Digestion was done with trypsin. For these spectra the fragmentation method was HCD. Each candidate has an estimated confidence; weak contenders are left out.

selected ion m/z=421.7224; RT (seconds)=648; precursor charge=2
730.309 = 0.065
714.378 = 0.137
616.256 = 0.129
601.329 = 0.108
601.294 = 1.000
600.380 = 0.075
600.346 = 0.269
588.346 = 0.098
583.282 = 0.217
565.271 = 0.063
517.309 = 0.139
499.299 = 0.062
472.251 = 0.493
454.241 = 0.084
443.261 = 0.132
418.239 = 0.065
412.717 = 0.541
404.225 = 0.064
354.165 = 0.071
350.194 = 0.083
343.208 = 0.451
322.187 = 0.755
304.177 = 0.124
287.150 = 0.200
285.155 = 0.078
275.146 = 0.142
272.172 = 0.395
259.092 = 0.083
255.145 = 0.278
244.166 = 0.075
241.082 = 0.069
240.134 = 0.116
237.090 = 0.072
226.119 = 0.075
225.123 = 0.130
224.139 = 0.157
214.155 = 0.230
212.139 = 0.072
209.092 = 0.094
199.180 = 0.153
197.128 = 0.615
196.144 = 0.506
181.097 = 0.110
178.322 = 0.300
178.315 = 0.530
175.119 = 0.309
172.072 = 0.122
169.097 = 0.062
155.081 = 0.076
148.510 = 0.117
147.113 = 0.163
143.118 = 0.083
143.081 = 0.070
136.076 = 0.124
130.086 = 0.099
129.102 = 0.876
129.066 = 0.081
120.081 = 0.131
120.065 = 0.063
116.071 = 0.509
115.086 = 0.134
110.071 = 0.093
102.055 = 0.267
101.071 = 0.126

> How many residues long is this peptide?
It contains 7 residues.

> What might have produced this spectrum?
{"QLEEAPR": 0.99}

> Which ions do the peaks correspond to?
175.12 = y1 | 272.17 = y2 | 343.21 = y3 | 472.25 = y4 | 601.29 = y5 | 714.38 = y6 | 255.15 = y2-NH3 | 454.24 = y4-H2O | 583.28 = y5-H2O | 224.14 = b2-H2O | 225.12 = b2-NH3 | 354.17 = b3-NH3 | 101.07 = a1 | 214.16 = a2 | 412.72 = p-H2O++ | 102.06 = E immonium

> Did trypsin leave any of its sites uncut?
Zero missed sites.

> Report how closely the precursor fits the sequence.
The computed m/z is 421.7220; the error is therefore +1.0 ppm.

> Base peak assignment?
m/z 601.294 = y5; the last 5 residues (EEAPR), charge 1+.